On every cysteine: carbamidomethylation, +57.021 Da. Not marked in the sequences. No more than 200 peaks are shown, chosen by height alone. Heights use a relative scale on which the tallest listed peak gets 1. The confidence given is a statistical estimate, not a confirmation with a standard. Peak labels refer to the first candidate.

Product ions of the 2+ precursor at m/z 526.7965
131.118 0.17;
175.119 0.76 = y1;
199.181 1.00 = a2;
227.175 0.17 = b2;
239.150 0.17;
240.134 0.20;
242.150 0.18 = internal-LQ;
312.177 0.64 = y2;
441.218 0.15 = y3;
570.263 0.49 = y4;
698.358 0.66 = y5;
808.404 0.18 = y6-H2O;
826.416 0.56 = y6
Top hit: LLQKEEHR
Est. probability: 99%
PTMs: none
Calculated mass: 1051.5774 Da
Cleavages seen: 6 of 7
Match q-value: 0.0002
Order not fixed by the main ion series: none

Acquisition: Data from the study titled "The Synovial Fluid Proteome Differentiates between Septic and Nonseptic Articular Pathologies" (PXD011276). The sample comes from Equus caballus. Sample details: material: synovial fluid; health: healthy; collection: post mortem, abattoir; extract: ProteoMiner low-abundance protein enrichment, on-bead tryptic digest. Proteolytic enzyme: trypsin. Source instrument: Q Exactive.